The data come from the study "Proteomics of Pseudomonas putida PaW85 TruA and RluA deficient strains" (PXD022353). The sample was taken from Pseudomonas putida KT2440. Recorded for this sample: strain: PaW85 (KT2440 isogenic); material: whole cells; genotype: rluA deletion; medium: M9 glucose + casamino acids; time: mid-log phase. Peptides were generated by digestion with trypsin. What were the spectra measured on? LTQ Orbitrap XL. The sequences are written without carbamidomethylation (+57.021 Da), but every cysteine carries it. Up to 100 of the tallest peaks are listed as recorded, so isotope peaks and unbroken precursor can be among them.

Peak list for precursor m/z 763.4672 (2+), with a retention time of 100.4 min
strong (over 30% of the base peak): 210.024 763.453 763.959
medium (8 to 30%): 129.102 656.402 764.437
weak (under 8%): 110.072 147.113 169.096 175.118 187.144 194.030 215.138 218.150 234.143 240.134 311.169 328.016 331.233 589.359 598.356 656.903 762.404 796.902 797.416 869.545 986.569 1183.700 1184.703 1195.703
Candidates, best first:
1. TLKGEKNPLTIIAK (prob. 45%)
2. TLKGEKNPLTLIAK (prob. 45%)
These differ only by I and L, which have the same mass.
Neutral mass: 1524.920 Da
Ion assignments under the best match: 147.113 is y1 | 218.150 is y2 | 331.233 is y3 | 869.545 is y8 | 1183.700 is y11 | 656.402 is y12^2 | 215.138 is b2 | 1195.703 is b11 | 598.356 is b11^2 | 129.102 is y1-H2O | 187.144 is a2 | 656.903 is y12^2+i | 1184.703 is y11+i